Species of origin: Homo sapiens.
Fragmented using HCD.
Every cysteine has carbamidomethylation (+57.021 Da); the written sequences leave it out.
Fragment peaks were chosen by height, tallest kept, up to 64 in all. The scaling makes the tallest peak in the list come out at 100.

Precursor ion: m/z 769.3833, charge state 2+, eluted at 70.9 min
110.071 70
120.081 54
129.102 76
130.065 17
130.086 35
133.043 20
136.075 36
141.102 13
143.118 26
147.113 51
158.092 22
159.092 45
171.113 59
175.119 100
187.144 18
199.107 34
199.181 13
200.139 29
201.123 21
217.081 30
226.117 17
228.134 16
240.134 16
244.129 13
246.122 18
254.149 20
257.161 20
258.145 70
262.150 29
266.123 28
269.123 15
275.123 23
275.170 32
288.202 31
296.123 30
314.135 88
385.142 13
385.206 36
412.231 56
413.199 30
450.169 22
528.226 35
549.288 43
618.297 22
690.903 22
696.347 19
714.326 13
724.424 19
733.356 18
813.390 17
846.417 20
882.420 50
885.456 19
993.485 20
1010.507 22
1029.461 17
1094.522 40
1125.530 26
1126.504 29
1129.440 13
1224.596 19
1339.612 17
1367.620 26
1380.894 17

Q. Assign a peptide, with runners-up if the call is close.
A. PTDVDKWFHHQK - high

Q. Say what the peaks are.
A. 147.113 -> y1 | 275.170 -> y2 | 412.231 -> y3 | 549.288 -> y4 | 696.347 -> y5 | 882.420 -> y6 | 199.107 -> b2 | 314.135 -> b3 | 413.199 -> b4 | 528.226 -> b5 | 129.102 -> y1-H2O | 130.086 -> y1-NH3 | 257.161 -> y2-H2O | 258.145 -> y2-NH3 | 296.123 -> b3-H2O | 171.113 -> a2 | 385.206 -> a4 | 217.081 -> int. TD | 244.129 -> int. DK | 266.123 -> int. HQ | 275.123 -> int. HH | 110.071 -> H immonium | 120.081 -> F immonium | 159.092 -> W immonium

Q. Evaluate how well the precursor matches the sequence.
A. A theoretical m/z of 769.3810 puts the error at +3.0 ppm.

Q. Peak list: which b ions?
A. b2, b3, b4 and b5.